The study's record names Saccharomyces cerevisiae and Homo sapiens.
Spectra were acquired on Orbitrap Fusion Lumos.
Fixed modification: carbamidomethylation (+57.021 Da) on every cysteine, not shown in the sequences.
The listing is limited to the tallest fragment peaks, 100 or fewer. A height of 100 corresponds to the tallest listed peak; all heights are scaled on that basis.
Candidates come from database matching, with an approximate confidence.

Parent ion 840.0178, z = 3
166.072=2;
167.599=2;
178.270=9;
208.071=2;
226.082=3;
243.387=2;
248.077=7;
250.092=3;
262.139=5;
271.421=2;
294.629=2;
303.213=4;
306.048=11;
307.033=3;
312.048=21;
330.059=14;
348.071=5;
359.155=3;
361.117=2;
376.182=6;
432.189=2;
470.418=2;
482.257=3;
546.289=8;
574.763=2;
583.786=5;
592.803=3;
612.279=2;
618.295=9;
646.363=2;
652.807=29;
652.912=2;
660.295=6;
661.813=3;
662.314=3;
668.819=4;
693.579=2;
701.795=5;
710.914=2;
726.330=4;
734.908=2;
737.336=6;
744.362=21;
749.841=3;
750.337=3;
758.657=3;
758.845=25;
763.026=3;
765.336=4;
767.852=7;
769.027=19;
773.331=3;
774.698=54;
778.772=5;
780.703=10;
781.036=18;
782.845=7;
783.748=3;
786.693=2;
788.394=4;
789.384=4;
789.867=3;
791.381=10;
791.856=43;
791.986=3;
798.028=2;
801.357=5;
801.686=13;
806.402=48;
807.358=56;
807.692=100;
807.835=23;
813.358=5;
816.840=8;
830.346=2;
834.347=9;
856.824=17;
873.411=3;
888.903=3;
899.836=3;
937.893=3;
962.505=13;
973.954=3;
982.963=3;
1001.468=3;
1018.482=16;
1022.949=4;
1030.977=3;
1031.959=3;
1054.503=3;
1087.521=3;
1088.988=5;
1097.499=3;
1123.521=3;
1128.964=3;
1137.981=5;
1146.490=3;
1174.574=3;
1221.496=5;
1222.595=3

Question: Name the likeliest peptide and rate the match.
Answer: RISSGQDERHS[+79.9663]S[+79.9663]PDPYGINDK
Assignment confidence: 98%

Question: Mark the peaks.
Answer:
mz,ion
262.139,y2
359.155,y3-NH3
376.182,y3
546.289,y5
583.786,b10(2+)
618.295,b11-H3PO4(2+)
660.295,PYGIND internal
701.795,b12-H3PO4(2+)
744.362,b7
788.394,y7-H2O
789.384,y7-NH3
806.402,y7
807.358,precursor-H3PO4(3+)
807.692,precursor-H3PO4(3+) iso1
807.835,b14-H3PO4(2+)
834.347,precursor-NH3(3+)
856.824,b14(2+)
873.411,b8
937.893,b16-H3PO4(2+)
1018.482,y9
1022.949,b18-H3PO4(2+)
1128.964,b19(2+)

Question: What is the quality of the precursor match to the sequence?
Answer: The calculated value is m/z 840.0180, and the resulting error is -0.3 ppm.

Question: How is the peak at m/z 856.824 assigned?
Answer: That peak, m/z 856.824, is b14(2+): the first 14 residues (RISSGQDERHSSPD), charge 2+.

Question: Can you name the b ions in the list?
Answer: b7, b8, b10, b14 and b19.

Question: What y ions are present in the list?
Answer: y2, y3, y5, y7 and y9.